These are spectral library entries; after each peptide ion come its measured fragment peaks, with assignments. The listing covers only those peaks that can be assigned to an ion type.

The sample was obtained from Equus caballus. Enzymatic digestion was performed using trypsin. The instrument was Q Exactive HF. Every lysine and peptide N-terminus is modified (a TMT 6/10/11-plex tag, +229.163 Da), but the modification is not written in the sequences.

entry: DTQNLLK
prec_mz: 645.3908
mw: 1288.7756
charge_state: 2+
productMz: [230.1701, 345.1969, 376.2754, 418.2493, 446.2447, 489.3594, 546.3079, 574.3032, 602.4437, 636.3897, 636.8823, 660.3503, 688.3460, 699.4606, 716.4867, 773.4346, 801.4298, 827.5226, 844.5455, 914.5139, 945.5923]
rel: [1.00, 0.50, 0.71, 0.11, 0.17, 0.43, 0.09, 0.21, 0.18, 0.13, 0.27, 0.10, 0.46, 0.06, 0.20, 0.23, 0.41, 0.06, 0.11, 0.29, 0.25]
annotation: ["cleaved tag", "b1", "y1", "a2", "b2", "y2", "a3", "b3", "y3", "precursor-H2O 2+", "precursor-NH3 2+", "a4", "b4", "y4-NH3", "y4", "a5", "b5", "y5-NH3", "y5", "b6", "y6"]
Probability correct: 99%

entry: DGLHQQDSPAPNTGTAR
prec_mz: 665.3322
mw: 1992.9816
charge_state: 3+
productMz: [110.0716, 175.1188, 212.1028, 230.1701, 326.6842, 345.1967, 358.6877, 390.7134, 402.2183, 404.2248, 454.7427, 487.3075, 503.7428, 505.2726, 512.2565, 515.3026, 546.7677, 555.7725, 619.3151, 624.3664, 652.3611, 699.3412, 716.3680, 780.4200, 787.4053, 884.4579, 971.4899, 1023.5061, 1086.5171, 1214.5758]
rel: [0.78, 0.22, 0.12, 0.15, 0.28, 0.10, 0.12, 0.48, 0.24, 0.08, 0.13, 0.39, 0.15, 0.10, 0.34, 1.00, 0.15, 0.13, 0.10, 0.28, 0.64, 0.10, 0.72, 0.14, 0.22, 0.79, 0.43, 0.08, 0.22, 0.13]
annotation: ["immonium H", "y1", "int PN", "cleaved tag", "b4 2+", "b1", "y7 2+", "b5 2+", "b2", "y4", "b6 2+", "a3", "b7-NH3 2+", "y5", "b7 2+", "b3", "b8-H2O 2+", "b8 2+", "y6", "a4", "b4", "y7-NH3", "y7", "b5", "y8", "y9", "y10", "b7", "y11", "y12"]
Probability correct: 99%